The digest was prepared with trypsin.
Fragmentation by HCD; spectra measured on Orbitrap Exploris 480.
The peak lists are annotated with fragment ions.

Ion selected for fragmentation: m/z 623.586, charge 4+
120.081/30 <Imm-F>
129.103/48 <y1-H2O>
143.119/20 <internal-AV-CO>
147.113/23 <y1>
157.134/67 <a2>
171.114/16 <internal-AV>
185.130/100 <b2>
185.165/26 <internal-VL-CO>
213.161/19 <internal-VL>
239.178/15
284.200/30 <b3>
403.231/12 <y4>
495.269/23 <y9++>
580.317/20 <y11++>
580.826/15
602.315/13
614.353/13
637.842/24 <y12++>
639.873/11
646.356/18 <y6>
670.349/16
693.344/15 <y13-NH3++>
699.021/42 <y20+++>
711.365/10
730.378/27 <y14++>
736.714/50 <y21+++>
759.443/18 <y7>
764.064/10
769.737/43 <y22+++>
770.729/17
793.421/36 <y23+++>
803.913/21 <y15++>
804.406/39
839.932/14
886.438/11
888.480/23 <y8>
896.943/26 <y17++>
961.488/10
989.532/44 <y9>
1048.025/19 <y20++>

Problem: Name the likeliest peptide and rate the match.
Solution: IAVLSSKDAFGQDGLTELKDNAAK (confidence 0.99)

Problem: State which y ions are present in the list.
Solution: y1, y4, y6, y7, y8, y9, y11, y12, y14, y15, y17, y20, y21, y22 and y23.

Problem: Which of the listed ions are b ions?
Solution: b2 and b3.

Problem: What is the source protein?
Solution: ABC transporter substrate-binding protein (C3Y92_03120, A0A4P6HHN4, Solidesulfovibrio carbinolicus), residues 169 to 192.

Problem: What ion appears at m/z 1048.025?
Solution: That's y20++ at m/z 1048.025, in other words the last 20 residues (SSKDAFGQDGLTELKDNAAK), charge 2+.